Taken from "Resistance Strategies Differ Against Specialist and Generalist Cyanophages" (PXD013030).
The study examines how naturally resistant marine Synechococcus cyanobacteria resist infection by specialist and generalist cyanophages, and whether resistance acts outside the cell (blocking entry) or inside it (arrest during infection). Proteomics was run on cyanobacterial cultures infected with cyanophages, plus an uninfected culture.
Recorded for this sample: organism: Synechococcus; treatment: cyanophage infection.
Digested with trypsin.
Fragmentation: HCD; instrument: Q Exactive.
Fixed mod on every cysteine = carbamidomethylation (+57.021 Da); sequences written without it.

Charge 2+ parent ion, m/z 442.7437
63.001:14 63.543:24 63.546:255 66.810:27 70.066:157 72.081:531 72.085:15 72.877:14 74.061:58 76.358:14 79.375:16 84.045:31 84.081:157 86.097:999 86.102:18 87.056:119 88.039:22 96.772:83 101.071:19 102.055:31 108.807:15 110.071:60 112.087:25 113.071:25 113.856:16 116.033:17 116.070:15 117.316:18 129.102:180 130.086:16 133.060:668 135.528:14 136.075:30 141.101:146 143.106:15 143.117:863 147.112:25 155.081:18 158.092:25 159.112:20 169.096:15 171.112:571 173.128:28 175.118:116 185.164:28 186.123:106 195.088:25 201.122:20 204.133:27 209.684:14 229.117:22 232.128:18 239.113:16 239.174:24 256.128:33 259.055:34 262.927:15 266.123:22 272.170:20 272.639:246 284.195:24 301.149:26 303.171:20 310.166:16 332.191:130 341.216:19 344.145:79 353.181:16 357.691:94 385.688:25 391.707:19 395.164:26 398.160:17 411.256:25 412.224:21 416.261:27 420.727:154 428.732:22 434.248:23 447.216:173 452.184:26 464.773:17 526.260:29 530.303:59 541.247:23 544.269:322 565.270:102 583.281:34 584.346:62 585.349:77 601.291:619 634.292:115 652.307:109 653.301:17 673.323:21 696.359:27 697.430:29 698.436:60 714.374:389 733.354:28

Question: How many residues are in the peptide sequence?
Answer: Its length is 10 residues.

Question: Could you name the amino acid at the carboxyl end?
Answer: Lysine, symbol K.

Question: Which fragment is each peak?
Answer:
147.112 y1 +K
204.133 y2 +G
332.191 y4 +GA
447.216 y5 +N[+0.9840]
544.269 y6 +P
272.639 y6(2+)
601.291 y7 +G
301.149 y7(2+)
714.374 y8 +I
357.691 y8(2+)
171.112 b2 +AV
284.195 b3 +I
341.216 b4 +G
129.102 y1-18
130.086 y1-17
186.123 y2-18
143.117 a2
155.081 internal-GP
70.066 immonium P
72.081 immonium V
84.081 immonium K-17
86.097 immonium L/I

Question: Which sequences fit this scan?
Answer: AVIGPN[+0.9840]GAGK
Match confidence: confident
Could also be: none in contention